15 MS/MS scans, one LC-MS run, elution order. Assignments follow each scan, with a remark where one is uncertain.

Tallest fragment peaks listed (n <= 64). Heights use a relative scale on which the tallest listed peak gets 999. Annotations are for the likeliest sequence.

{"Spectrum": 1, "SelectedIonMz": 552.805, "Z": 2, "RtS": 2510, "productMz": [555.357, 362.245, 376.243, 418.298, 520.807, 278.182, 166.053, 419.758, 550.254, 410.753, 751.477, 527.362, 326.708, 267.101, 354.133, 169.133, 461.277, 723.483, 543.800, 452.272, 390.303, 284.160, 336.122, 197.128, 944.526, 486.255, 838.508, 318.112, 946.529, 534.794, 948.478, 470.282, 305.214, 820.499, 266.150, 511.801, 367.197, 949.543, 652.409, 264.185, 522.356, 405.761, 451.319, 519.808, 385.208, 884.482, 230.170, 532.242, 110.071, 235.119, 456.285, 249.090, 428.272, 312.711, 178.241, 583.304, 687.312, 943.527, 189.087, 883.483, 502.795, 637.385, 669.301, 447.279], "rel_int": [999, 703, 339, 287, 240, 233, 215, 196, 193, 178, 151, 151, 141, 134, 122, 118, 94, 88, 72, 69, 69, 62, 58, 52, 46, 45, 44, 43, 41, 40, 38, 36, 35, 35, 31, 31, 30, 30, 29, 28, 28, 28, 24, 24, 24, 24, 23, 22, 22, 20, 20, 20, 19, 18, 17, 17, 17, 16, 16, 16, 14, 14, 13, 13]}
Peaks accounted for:
ion	m/z
H immonium	110.071
y1	166.053
PV-CO internal	169.133
ST internal	189.087
PV internal	197.128
HP internal	235.119
y2-H2O	249.090
PVS-H2O internal	266.150
y2	267.101
PVS internal	284.160
whole tag	305.214
y3-H2O	336.122
y3	354.133
b4²⁺	376.243
PVST internal	385.208
a1	390.303
b5-H2O²⁺	410.753
b1	418.298
b5²⁺	419.758
b6-H2O²⁺	461.277
b6²⁺	470.282
y5-CH4SO	486.255
p-CH4SO²⁺	520.807
a2	527.362
y5-H2O	532.242
p-H2O²⁺	543.800
y5	550.254
b2	555.357
b3	652.409
y6-H2O	669.301
y6	687.312
a4	723.483
b4	751.477
b5-H2O	820.499
b5	838.508
Sequence: (tmtpro)-IHPVSTM(ox) (99%)
Peptide ends: one end was not made by the enzyme | Stretches of unproven order: none

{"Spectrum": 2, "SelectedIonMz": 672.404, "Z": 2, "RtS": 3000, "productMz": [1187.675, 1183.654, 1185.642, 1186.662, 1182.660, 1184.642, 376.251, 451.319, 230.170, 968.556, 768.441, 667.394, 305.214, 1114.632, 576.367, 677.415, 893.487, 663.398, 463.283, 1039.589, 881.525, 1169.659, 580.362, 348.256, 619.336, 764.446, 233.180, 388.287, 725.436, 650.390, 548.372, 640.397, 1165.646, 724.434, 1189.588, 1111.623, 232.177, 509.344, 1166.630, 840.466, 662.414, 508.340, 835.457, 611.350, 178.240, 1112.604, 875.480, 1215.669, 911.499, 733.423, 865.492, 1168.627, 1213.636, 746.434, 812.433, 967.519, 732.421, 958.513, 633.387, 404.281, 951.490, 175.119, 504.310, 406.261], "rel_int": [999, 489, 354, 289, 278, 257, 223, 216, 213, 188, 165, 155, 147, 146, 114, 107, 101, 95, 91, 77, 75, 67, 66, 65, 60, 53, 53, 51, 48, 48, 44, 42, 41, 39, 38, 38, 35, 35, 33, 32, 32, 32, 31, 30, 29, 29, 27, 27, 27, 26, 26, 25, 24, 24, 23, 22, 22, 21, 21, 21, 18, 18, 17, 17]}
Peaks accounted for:
ion	m/z
whole tag	305.214
a1	348.256
b1	376.251
y1	451.319
b2	463.283
a3	548.372
b3	576.367
y2	580.362
p-H2O²⁺	663.398
y3	667.394
b4	677.415
b5-H2O	746.434
b5	764.446
y4	768.441
a6	865.492
b6-H2O	875.480
y5	881.525
b6	893.487
y6	968.556
Sequence: (tmtpro)-ASLTSEK(tmtpro) (99%)
Peptide ends: one end was not made by the enzyme | Stretches of unproven order: none

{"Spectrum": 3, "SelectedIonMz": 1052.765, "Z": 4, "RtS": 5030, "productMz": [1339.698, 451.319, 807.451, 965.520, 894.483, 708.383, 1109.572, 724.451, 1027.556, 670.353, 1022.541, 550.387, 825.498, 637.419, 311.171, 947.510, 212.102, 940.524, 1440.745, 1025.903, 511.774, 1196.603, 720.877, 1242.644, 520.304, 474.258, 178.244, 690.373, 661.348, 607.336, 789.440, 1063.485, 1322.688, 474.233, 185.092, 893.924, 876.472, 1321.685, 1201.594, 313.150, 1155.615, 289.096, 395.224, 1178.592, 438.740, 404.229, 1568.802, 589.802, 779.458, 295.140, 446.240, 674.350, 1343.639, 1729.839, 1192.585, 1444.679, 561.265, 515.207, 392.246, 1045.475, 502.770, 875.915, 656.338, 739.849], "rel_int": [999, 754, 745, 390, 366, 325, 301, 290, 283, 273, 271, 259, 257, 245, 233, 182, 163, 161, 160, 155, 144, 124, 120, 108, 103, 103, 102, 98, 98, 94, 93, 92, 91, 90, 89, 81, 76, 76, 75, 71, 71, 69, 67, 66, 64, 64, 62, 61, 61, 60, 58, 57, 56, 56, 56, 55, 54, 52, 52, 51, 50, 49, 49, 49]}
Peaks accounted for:
ion	m/z
PS internal	185.092
PN internal	212.102
C(cam)GA internal	289.096
TPN-H2O internal	295.140
PNV internal	311.171
TPN internal	313.150
b1	392.246
y1	451.319
PNVY internal	474.233
PSQSD internal	515.207
b2	520.304
y2	550.387
PNVYS internal	561.265
b3	607.336
y3	637.419
y10-H2O²⁺	661.348
y10²⁺	670.353
PNVYSL internal	674.350
b4-H2O	690.373
b4	708.383
y11²⁺	720.877
y4	724.451
a5	779.458
b5-H2O	789.440
b5	807.451
y5	825.498
b6-H2O	876.472
b6	894.483
y6	940.524
b7-H2O	947.510
b7	965.520
b8	1022.541
y7	1027.556
b9	1109.572
y8	1155.615
b10-H2O	1178.592
y20-H2O²⁺	1192.585
b10	1196.603
y20²⁺	1201.594
y9	1242.644
y10-H2O	1321.685
y10-H2O isotope	1322.688
y10	1339.698
b11	1343.639
y11	1440.745
b12	1444.679
y13	1568.802
Sequence: (tmtpro)-SQSTVSAGSSM(ox)TSATTPNVYSLC(cam)GATPSQSDTSSVK(tmtpro) at M+2 (99%)
Stretches of unproven order: S13-T16, P17-C23, G24-A25

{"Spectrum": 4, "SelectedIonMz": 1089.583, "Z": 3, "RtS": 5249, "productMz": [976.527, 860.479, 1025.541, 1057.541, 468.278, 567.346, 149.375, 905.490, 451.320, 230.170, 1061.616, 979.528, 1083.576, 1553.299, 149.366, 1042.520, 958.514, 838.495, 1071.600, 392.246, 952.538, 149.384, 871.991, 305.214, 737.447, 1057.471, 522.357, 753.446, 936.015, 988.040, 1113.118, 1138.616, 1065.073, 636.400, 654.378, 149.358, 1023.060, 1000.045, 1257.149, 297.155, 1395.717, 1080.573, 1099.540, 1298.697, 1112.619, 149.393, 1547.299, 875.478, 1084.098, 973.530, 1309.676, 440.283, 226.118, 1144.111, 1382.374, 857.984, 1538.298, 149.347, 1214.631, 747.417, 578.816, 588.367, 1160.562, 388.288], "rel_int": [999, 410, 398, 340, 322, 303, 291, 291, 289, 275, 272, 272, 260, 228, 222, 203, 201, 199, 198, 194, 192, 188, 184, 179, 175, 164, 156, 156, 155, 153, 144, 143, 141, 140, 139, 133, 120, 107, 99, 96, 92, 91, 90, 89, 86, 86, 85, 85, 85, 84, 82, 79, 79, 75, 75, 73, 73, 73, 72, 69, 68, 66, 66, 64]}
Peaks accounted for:
ion	m/z
whole tag	305.214
a1	440.283
y1	451.320
b1	468.278
y2	522.357
b2	567.346
y3	636.400
b3	654.378
y4	737.447
b4	753.446
y5	838.495
b11²⁺	936.015
y6	952.538
b12²⁺	1000.045
b6	1042.520
p-NH3³⁺	1083.576
y13²⁺	1084.098
b7	1099.540
y14²⁺	1112.619
y14²⁺ isotope	1113.118
y7	1138.616
b15²⁺	1214.631
y16²⁺	1257.149
b9	1309.676
y9	1395.717
Sequence: (tmtpro)-YVSVC(cam)EGPLK(tmtpro)EQEWNTTNAK(tmtpro) at M+1 (99%)
Stretches of unproven order: C5-E6, P8-L9, K10-E11

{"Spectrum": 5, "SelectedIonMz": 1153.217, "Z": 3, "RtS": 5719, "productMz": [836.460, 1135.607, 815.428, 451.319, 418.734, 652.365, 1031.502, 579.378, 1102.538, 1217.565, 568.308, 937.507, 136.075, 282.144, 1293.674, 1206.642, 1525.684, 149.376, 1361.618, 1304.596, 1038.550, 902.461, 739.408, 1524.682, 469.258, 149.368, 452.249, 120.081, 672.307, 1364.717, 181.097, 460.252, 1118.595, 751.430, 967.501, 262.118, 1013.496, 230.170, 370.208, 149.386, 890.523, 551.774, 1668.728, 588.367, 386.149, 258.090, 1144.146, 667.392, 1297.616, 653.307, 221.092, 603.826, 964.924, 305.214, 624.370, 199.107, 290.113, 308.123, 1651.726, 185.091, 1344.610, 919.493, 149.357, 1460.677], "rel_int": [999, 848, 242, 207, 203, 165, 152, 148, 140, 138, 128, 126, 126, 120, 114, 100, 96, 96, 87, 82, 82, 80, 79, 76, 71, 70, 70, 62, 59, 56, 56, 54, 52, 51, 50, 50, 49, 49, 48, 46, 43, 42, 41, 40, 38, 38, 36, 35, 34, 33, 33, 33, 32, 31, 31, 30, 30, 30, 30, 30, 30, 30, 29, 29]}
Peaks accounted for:
ion	m/z
F immonium	120.081
Y immonium	136.075
PT-H2O internal	181.097
PT internal	199.107
GY internal	221.092
PC(cam) internal	258.090
GGF internal	262.118
SGY-H2O internal	290.113
whole tag	305.214
SGY internal	308.123
y3²⁺	370.208
PC(cam)Q internal	386.149
y4²⁺	418.734
y1	451.319
b1	452.249
y5-H2O²⁺	460.252
y5²⁺	469.258
y7²⁺	568.308
y2	579.378
b3-CH4SO	588.367
y8²⁺	603.826
a3	624.370
b3	652.365
y3	739.408
b4-CH4SO	751.430
b4	815.428
y4	836.460
b5	902.461
y5-H2O	919.493
y5	937.507
b6-CH4SO	967.501
b6-H2O	1013.496
b6	1031.502
y6	1038.550
b7	1102.538
y7	1135.607
y8	1206.642
b8	1217.565
y9	1293.674
b10-CH4SO	1297.616
b9	1304.596
b10	1361.618
y10	1364.717
b11-CH4SO	1460.677
b11	1524.682
b11 isotope	1525.684
b13	1668.728
Sequence: (tmtpro)-M(ox)SLYSEADSGYGSYGGFASAPTTPC(cam)QK(tmtpro) at M+1 (99%)
Stretches of unproven order: S2-L3, G12-S13, Y14-F17

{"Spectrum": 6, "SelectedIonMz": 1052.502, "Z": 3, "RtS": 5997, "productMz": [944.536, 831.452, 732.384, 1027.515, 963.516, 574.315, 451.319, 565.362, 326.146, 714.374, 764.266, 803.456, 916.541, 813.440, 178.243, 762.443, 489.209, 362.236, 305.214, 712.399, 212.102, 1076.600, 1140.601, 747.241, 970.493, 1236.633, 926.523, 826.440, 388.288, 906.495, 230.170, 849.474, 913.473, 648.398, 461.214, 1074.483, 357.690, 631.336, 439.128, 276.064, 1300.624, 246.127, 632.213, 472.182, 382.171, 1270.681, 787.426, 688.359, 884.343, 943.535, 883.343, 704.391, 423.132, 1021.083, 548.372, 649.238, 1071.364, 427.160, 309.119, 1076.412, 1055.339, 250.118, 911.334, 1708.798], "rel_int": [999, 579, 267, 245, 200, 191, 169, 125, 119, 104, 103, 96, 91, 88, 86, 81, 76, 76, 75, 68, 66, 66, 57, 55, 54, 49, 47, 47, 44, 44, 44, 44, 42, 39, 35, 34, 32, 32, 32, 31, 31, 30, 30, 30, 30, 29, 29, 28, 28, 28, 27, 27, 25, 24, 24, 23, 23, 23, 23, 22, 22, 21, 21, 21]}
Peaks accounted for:
ion	m/z
PN internal	212.102
C(cam)D internal	276.064
whole tag	305.214
PNN internal	326.146
b1	362.236
C(cam)DF internal	423.132
YC(cam)D internal	439.128
y1	451.319
PNNY internal	489.209
y2	565.362
b3	574.315
b4	631.336
y3-CH4SO	648.398
PNNYC(cam) internal	649.238
a5	704.391
y3	712.399
b5-H2O	714.374
b5	732.384
y4-CH4SO	762.443
PNNYC(cam)D internal	764.266
a6	803.456
b6-H2O	813.440
y4	826.440
b6	831.452
y5-CH4SO	849.474
y6-CH4SO	906.495
y5	913.473
a7	916.541
b7-H2O	926.523
b7	944.536
y7-CH4SO	963.516
y6	970.493
y7	1027.515
y8-CH4SO	1076.600
y8	1140.601
y9-CH4SO	1236.633
y9	1300.624
Sequence: (tmtpro)-GPDGTVIPNNYC(cam)DFC(cam)LGGSNM(ox)NK(tmtpro) at M+1 (98%)
Stretches of unproven order: P2-D3, P8-F14

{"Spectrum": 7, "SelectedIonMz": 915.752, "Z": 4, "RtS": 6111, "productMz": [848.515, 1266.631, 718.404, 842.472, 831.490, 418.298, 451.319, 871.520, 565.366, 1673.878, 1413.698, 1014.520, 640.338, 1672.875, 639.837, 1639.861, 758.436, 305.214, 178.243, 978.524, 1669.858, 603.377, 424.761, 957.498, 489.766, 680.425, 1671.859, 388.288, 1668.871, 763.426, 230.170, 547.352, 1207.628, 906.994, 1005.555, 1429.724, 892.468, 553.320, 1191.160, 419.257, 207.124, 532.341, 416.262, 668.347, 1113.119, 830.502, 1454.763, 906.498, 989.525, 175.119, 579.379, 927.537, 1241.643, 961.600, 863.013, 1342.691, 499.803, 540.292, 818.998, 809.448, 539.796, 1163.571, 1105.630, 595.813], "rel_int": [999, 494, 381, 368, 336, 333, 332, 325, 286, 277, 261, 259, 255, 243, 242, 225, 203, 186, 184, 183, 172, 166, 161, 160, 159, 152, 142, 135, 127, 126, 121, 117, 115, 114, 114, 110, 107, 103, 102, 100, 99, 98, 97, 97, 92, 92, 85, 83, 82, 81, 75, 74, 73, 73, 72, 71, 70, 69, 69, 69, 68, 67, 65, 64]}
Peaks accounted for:
ion	m/z
whole tag	305.214
b1	419.257
y5²⁺	424.761
y1	451.319
b2	532.341
y2	579.379
b3	603.377
y3	680.425
b4	718.404
SENK(tmtpro) internal	763.426
y9²⁺	818.998
y5-H2O	830.502
b5	831.490
y5	848.515
y6	961.600
b6	978.524
b8	1207.628
Sequence: (tmtpro)-NIADLM(ox)TQAGVEELESENK(tmtpro)IPATQK(tmtpro) at M+2 (70%) / (tmtpro)-NIADLM(ox)TQAGVEELESEN(deam)K(tmtpro)IPATQK(tmtpro) at M+1 (25%)
A deamidated peptide is hard to tell from a heavier isotope of the unmodified one.

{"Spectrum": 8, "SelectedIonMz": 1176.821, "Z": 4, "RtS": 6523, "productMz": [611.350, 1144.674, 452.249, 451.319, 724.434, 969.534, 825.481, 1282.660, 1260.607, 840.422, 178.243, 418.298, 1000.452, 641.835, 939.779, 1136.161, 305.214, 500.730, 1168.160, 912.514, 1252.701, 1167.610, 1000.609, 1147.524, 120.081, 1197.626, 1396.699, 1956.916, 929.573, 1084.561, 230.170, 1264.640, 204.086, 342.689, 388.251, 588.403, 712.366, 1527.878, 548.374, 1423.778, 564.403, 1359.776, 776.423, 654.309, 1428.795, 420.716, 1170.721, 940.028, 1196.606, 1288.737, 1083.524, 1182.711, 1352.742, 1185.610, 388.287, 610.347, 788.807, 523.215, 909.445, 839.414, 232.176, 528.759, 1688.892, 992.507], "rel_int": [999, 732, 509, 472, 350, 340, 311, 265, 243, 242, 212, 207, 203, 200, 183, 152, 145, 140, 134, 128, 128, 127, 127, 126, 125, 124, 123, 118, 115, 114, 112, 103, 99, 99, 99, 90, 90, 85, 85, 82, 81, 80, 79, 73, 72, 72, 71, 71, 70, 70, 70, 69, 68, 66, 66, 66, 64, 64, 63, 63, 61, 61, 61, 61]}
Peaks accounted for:
ion	m/z
F immonium	120.081
whole tag	305.214
y1	451.319
b1	452.249
y2	611.350
y9²⁺	641.835
b3	712.366
y3	724.434
b4-CH4SO	776.423
y4	825.481
b4	840.422
y5	912.514
y6	969.534
b5	1000.452
b6-CH4SO	1083.524
y7	1084.561
b6	1147.524
y8	1185.610
b7-CH4SO	1196.606
b7	1260.607
y9-H2O	1264.640
y9	1282.660
y10	1396.699
Sequence: (tmtpro)-M(ox)PYQC(cam)FINGQFTDADDGK(tmtpro)TYDTINPTDGSTIC(cam)K(tmtpro) at M+2 (95%)
Stretches of unproven order: P2-Y3, N8-I23

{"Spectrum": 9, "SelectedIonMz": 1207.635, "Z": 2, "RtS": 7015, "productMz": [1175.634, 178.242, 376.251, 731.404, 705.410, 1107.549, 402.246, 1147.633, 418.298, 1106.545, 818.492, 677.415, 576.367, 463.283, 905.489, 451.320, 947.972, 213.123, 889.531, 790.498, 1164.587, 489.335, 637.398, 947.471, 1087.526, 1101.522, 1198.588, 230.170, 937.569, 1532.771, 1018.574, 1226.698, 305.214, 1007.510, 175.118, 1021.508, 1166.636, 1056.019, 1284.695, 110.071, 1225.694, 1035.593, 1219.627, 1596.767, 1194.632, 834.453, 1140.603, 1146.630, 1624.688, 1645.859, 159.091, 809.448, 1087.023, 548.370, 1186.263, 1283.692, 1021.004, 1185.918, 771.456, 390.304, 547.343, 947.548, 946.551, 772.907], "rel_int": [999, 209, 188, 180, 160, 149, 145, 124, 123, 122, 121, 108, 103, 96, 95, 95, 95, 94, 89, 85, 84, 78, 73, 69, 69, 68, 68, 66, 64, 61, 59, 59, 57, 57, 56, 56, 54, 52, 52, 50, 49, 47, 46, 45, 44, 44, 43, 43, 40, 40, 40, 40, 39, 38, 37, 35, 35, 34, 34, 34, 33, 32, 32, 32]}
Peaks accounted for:
ion	m/z
y1	175.118
whole tag	305.214
b1	376.251
y3	402.246
b2	489.335
a3	548.370
b3	576.367
a4	677.415
b4	705.410
y6	731.404
a5	790.498
b5	818.492
b6	889.531
b7	946.551
b7 isotope	947.548
y9	1106.545
y9 isotope	1107.549
a9	1166.636
b9	1194.632
y10	1219.627
Sequence: (tmtpro)-ALSEIAGM(ox)TLPYDTLDQVR at M+1 (99%)
Stretches of unproven order: M8-T9, P11-D13, T14-D16, Q17-V18

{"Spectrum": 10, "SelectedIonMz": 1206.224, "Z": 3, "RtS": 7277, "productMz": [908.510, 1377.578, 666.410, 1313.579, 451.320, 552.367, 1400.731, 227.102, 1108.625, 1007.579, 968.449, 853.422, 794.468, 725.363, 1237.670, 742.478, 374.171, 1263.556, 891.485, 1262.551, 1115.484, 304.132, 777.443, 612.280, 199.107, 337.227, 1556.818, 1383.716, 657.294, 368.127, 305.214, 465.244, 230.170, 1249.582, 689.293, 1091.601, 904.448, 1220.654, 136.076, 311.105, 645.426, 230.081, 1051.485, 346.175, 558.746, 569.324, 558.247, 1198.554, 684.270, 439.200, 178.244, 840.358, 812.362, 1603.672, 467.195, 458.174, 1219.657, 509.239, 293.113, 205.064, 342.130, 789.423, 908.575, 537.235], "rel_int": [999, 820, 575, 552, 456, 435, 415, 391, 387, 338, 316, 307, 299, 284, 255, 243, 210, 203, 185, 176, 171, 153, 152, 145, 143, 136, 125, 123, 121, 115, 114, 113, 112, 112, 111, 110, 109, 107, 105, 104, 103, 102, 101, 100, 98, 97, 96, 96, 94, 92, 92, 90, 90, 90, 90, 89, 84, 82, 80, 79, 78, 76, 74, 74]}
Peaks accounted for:
ion	m/z
Y immonium	136.076
PE-CO internal	199.107
M(ox)G internal	205.064
PE internal	227.102
YE internal	293.113
M(ox)GV internal	304.132
whole tag	305.214
YM(ox) internal	311.105
DPE internal	342.130
YM(ox)G internal	368.127
PEF internal	374.171
y1	451.320
FYM(ox) internal	458.174
b1	465.244
YM(ox)GV internal	467.195
PEFY internal	537.235
y2	552.367
y3	666.410
PEFYM(ox) internal	684.270
y4-NH3	777.443
y4	794.468
y5-NH3	891.485
y5	908.510
y6	1007.579
y7-NH3	1091.601
y7	1108.625
b6	1115.484
y8-H2O	1219.657
y8-H2O isotope	1220.654
y8	1237.670
b7	1262.551
b7 isotope	1263.556
b8	1377.578
y9-NH3	1383.716
y9	1400.731
y11	1556.818
b10	1603.672
Sequence: (tmtpro)-C(cam)M(diox)IQDMFDPEFYM(ox)GVYETVNQNTK(tmtpro) (60%) / (tmtpro)-C(cam)MIQDM(diox)FDPEFYM(ox)GVYETVNQNTK(tmtpro) (30%)
Positional isomers that this scan does not fully resolve.

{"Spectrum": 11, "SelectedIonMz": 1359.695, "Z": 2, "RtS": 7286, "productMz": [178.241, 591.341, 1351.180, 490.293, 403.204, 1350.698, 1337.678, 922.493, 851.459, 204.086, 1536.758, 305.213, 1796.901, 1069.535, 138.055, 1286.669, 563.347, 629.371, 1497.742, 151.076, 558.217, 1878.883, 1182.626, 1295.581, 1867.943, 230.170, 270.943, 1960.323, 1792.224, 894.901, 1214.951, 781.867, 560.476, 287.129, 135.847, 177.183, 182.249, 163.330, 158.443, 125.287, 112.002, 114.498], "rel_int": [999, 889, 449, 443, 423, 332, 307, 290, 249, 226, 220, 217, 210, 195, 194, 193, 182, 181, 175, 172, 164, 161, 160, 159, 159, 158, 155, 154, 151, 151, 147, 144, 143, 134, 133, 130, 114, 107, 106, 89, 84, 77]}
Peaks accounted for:
ion	m/z
whole tag	305.213
y4	403.204
b2	490.293
a3	563.347
b3	591.341
y6	629.371
b5	851.459
b6	922.493
y9	1069.535
y10	1182.626
p-H2O²⁺	1350.698
p-NH3²⁺	1351.180
y13	1497.742
b12	1536.758
y16	1796.901
Sequence: (tmtpro)-GQTPYAGIEN(deam)AEIYNYLIGGNR (55%) / (tmtpro)-GQTPYAGIENAEIYNYLIGGNR at M+1 (35%)
A deamidated peptide is hard to tell from a heavier isotope of the unmodified one.

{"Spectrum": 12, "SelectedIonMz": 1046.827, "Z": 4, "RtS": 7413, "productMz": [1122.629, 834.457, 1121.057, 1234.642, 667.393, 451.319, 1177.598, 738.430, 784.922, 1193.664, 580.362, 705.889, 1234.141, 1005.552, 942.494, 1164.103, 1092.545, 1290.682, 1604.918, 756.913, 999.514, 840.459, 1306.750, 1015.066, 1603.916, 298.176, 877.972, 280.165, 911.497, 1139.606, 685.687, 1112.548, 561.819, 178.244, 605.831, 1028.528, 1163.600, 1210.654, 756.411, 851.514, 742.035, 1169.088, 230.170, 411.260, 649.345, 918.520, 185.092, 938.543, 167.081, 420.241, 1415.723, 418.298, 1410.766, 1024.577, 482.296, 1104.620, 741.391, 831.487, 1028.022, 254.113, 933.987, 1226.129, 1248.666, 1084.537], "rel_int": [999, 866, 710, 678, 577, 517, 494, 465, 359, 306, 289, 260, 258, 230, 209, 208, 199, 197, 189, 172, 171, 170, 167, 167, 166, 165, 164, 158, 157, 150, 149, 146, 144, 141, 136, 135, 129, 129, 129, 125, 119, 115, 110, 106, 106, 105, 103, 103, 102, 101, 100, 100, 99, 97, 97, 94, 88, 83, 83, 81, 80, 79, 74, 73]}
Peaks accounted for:
ion	m/z
PS-H2O internal	167.081
PS internal	185.092
LPS-H2O internal	280.165
LPS internal	298.176
ILPS internal	411.260
b1	420.241
y1	451.319
PSIIA internal	482.296
y8²⁺	561.819
y2	580.362
b5²⁺	605.831
b6²⁺	649.345
y3	667.393
b7²⁺	705.889
y4	738.430
b8²⁺	756.411
b8²⁺ isotope	756.913
b9²⁺	784.922
b10²⁺	834.457
y5	851.514
b11²⁺	877.972
b12-NH3²⁺	933.987
y6	938.543
b12²⁺	942.494
b13²⁺	999.514
b14²⁺	1028.022
b14²⁺ isotope	1028.528
b15²⁺	1092.545
y8-H2O	1104.620
b16-NH3²⁺	1112.548
b16²⁺	1121.057
y8	1122.629
b17-NH3²⁺	1169.088
b17²⁺	1177.598
y9	1193.664
b5	1210.654
b18²⁺	1234.141
b18²⁺ isotope	1234.642
b19²⁺	1290.682
y10	1306.750
b7	1410.766
y13	1603.916
y13 isotope	1604.918
Sequence: (tmtpro)-DK(tmtpro)DQDSITGVSENGEGIILPSIIAPSSLASEK(tmtpro) at M+1 (99%)
Stretches of unproven order: K2-D5, P20-I22, P25-S26

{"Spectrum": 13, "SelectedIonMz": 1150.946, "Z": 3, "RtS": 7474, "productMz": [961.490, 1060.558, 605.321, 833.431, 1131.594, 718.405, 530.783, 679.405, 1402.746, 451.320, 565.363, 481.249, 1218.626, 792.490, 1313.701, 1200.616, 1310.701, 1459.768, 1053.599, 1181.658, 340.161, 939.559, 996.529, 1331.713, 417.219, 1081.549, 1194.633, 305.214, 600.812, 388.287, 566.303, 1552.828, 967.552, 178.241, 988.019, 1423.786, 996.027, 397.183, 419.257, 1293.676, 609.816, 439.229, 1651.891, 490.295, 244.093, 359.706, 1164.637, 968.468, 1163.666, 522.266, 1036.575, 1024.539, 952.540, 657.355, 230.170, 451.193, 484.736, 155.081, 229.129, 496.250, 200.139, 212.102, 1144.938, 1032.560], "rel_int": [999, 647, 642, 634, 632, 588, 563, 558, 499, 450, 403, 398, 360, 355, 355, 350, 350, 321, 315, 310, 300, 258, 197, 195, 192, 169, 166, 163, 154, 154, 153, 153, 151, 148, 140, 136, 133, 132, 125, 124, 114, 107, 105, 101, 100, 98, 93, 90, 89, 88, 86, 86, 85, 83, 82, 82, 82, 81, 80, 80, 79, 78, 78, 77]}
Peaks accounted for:
ion	m/z
GP internal	155.081
GPG internal	212.102
DQ internal	244.093
whole tag	305.214
PGGQ internal	340.161
b1	419.257
PGGQV internal	439.229
y1	451.320
b2	490.295
y2	565.363
b3	605.321
y3	679.405
b4	718.405
y4	792.490
b5	833.431
y5	939.559
b6	961.490
y15²⁺	996.027
y15²⁺ isotope	996.529
y16²⁺	1024.539
a7	1032.560
y6-NH3	1036.575
y6	1053.599
b7	1060.558
b8	1131.594
p-NH3³⁺	1144.938
y7-NH3	1164.637
y7	1181.658
b9-H2O	1200.616
b9	1218.626
y8-NH3	1293.676
y8	1310.701
b10-H2O	1313.701
b10	1331.713
b11	1402.746
y9	1423.786
b12	1459.768
y10	1552.828
y11	1651.891
Sequence: (tmtpro)-NADIDQVASLAGPGGQVEIEQNFLNNK(tmtpro) at M+1 (99%)
Stretches of unproven order: P13-Q16

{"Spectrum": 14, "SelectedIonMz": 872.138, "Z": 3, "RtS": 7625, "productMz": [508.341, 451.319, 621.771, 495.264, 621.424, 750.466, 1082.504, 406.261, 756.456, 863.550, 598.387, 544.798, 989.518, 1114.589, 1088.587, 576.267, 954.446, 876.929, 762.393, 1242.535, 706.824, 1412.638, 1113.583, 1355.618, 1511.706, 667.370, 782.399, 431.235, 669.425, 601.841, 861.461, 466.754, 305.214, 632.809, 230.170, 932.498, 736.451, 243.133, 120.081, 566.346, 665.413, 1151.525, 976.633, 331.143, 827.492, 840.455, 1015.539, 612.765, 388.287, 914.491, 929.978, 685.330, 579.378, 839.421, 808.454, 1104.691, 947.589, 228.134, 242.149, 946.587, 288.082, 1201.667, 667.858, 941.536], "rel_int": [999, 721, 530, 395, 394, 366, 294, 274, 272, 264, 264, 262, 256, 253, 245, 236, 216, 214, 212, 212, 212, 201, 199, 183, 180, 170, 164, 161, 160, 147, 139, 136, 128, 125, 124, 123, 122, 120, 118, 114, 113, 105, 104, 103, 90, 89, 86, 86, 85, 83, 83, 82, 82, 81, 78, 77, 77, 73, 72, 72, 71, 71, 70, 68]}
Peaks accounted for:
ion	m/z
F immonium	120.081
whole tag	305.214
y1	451.319
y2	579.378
y4	840.455
b5	914.491
b6	1015.539
Sequence: (tmtpro)-YIGFETVNGDIFIC(cam)TQK(tmtpro) at M+1 (75%)

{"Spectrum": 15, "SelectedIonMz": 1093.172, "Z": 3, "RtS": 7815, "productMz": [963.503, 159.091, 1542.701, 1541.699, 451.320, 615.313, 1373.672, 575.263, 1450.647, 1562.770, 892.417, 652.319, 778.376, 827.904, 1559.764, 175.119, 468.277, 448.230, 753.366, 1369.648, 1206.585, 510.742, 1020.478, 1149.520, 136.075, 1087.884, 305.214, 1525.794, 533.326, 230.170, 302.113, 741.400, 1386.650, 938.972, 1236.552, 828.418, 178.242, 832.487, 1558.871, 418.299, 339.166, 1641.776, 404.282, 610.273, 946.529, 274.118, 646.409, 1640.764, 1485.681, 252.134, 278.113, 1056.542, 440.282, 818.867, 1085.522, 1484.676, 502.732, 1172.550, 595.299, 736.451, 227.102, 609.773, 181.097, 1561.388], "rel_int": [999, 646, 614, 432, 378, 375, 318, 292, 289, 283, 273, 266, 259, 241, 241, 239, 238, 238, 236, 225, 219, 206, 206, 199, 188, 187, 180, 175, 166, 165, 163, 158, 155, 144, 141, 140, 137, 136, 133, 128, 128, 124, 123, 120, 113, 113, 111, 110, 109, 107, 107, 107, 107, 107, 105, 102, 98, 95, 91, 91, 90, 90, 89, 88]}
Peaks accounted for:
ion	m/z
Y immonium	136.075
W immonium	159.091
y1	175.119
EP internal	227.102
SW internal	274.118
YN internal	278.113
DW internal	302.113
whole tag	305.214
a1	440.282
y3	448.230
b1	468.277
y4	595.299
b2	615.313
y5	652.319
y6	753.366
b3	778.376
b4-CH4SO	828.418
b4	892.417
y8	963.503
b5	1020.478
b6-CH4SO	1085.522
b6	1149.520
b7-CH4SO	1172.550
y10	1206.585
b7	1236.552
y11	1369.648
b9-CH4SO	1386.650
b9	1450.647
y12	1484.676
y12 isotope	1485.681
y13	1541.699
y13 isotope	1542.701
y14	1640.764
y14 isotope	1641.776
Sequence: (tmtpro)-YM(ox)YNQESVDWVGDYNEPLTGFSWR at M+1 (99%)
Stretches of unproven order: V8-D9, N15-E16, P17-L18, S22-W23

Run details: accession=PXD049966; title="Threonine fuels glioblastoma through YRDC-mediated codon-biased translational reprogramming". The material is from Homo sapiens. Digestion protease: trypsin. Fragmentation by HCD; spectra measured on Orbitrap Fusion Lumos.